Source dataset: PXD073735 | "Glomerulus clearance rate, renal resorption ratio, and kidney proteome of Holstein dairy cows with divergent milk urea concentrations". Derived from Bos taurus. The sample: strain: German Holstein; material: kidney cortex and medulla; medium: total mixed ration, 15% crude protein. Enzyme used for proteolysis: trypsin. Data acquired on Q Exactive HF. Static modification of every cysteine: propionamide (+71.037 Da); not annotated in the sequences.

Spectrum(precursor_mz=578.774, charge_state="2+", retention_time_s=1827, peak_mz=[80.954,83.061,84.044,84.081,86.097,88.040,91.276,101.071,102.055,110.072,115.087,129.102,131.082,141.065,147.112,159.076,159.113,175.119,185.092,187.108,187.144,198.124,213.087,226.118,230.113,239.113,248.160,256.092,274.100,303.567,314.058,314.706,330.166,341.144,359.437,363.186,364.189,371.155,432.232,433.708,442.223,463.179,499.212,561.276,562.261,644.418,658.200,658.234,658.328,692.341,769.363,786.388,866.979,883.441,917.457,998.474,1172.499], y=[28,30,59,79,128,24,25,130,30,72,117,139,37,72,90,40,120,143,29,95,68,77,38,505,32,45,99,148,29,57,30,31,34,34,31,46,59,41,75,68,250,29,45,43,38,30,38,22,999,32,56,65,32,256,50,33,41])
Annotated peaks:
  84.044 Imm-E-H2O
  88.040 Imm-D
  101.071 Imm-Q
  102.055 Imm-E
  131.082 a2
  141.065 b2-H2O
  159.076 b2
  175.119 y1
  185.092 DP-CO internal
  198.124 PQ-CO internal
  213.087 DP internal
  226.118 PQ internal
  256.092 b3-H2O
  274.100 b3
  341.144 DPQ internal
  371.155 b4
  432.232 y3
  433.708 y7-NH3++
  442.223 y7++
  499.212 b5
  561.276 y4
  658.328 y5
  769.363 y6-NH3
  786.388 y6
  883.441 y7
  998.474 y8
Candidate: ASDPQPEAWR
Estimated confidence: secure
Next best: none
Elemental formula: C50H73N15O17
Share of listed intensity explained: 65%
Bonds covered: 7 of 9
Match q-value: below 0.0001
From protein: Heparan-alpha-glucosaminide N-acetyltransferase (HGSNAT, A0A3Q1MIE9)
Location: 245-254
Taxon: Bos taurus
Order taken from the database: A1-S2, A8-W9